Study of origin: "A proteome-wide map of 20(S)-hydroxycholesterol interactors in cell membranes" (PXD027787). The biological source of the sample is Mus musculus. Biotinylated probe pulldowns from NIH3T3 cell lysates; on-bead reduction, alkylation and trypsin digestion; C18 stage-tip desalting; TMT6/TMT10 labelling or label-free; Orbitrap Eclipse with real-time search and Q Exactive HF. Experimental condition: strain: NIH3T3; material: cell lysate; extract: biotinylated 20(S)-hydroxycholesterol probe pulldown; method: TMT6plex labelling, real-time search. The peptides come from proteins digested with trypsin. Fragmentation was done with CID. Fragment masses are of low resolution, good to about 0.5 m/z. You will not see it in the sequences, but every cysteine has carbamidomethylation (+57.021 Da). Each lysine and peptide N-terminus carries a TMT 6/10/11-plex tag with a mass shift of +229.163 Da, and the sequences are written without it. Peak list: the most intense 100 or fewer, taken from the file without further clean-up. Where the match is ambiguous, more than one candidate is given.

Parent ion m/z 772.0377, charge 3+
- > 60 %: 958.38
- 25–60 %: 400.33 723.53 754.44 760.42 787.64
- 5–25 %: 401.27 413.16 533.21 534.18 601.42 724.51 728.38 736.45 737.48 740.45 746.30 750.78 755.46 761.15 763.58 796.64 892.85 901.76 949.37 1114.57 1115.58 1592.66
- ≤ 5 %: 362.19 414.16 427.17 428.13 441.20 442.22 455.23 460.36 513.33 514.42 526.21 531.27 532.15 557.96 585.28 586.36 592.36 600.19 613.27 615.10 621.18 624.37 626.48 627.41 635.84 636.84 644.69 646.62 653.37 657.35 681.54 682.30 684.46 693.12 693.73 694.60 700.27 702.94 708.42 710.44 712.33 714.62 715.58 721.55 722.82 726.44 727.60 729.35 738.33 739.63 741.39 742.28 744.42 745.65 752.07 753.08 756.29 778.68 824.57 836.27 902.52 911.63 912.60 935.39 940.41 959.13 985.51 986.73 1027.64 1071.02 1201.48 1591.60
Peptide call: GPAGNDDEESSDSTPLLPGAR
Confidence: very high, 99%
Modified residues: only the fixed ones | Elemental formula: C92[13C]4H153N26[15N]O39 | Monoisotopic mass: 2313.0924 Da | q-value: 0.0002 | From protein: Sialin (Slc17a5, Q8BN82) | Protein positions: 7-27 | Protein's organism: Mus musculus | Measured neutral mass: 2313.091 Da | Order not shown by the fragments: G1-E8, S11-D12, P15-L16, P18-R21
Interpreted peaks: y4 at 400.33, y4 13C at 401.27, y5 at 513.33, y7 at 723.53, b13(2+) at 746.30, y15(2+) or b14-H2O(2+) at 787.64, b14(2+) at 796.64, y8 at 824.57, y17(2+) or b16(2+) at 901.76, y9 at 911.63, b17-H2O(2+) or b17-NH3(2+) at 949.37, b17(2+) at 958.38, b8 at 985.51, b9 at 1114.57, b10 at 1201.48, b14 at 1591.60